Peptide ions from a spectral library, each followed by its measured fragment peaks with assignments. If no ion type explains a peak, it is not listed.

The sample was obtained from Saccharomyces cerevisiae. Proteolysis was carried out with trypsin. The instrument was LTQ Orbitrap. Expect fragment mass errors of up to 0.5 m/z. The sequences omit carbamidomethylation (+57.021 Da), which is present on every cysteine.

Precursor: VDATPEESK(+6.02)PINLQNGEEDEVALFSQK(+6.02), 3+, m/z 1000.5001
628.49	43	y5
699.53	115	y6
872.01	271	y23(3+)
914.19	41	y16(2+)
927.70	44	y8
1042.69	58	y9
1086.11	59	y19(2+)
1101.56	54	b20(2+)
1129.51	99	y20(2+)
1151.18	65	b21(2+)
1171.69	70	y10
1177.69	44	b22-H2O(2+)
1186.92	54	b22(2+)
1298.55	159	y23-H2O(2+) or y23-NH3(2+)
1307.09	999	y23(2+)
1357.97	155	y24(2+)
Probability: 0.99

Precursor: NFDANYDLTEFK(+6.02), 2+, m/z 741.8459
234.24	152	a2
262.15	165	b2
359.23	90	b3-H2O
377.25	94	b3
448.24	107	b4
562.19	111	b5
643.59	100	y5
708.40	186	b6-NH3
758.61	345	y6
921.75	300	y7
1035.48	410	y8
1106.66	423	y9
1221.69	999	y10
Probability: 0.99